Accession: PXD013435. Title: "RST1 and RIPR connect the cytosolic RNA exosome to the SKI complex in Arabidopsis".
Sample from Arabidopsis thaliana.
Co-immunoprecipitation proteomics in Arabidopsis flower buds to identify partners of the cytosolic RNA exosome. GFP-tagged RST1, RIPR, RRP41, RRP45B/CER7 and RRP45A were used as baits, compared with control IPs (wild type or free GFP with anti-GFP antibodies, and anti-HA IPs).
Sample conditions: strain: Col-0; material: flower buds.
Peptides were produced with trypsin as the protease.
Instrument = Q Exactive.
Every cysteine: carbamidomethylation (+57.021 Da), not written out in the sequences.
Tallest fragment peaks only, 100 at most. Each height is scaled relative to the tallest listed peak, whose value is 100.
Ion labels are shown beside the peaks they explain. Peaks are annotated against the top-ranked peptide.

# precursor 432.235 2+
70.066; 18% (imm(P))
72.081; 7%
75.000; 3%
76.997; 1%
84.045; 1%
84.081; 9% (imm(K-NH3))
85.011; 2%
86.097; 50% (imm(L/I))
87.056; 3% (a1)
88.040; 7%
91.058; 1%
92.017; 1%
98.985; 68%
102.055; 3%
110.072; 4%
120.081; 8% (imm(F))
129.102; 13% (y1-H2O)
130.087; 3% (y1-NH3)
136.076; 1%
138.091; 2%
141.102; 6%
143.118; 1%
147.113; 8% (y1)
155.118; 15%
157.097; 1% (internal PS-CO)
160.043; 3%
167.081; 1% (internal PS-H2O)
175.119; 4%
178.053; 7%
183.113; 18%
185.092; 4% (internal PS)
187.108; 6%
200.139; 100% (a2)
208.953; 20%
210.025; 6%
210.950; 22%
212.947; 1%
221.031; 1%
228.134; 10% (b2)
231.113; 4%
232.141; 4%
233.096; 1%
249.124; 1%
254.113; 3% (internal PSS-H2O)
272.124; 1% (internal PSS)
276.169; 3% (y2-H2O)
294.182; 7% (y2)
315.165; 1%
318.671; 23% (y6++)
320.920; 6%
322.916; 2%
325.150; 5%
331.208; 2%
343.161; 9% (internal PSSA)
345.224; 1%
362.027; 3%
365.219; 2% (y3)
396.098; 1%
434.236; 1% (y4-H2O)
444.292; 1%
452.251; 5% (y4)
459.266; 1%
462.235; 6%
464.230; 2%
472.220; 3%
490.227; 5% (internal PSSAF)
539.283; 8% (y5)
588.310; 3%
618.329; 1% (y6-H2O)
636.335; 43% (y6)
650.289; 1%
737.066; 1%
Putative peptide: NLPSSAFK, probability 99%
Formula: C39H62N10O12; Share of listed intensity explained: 57%; Backbone bonds with an ion: 6 of 7; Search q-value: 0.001; Precursor neutral mass: 862.455 Da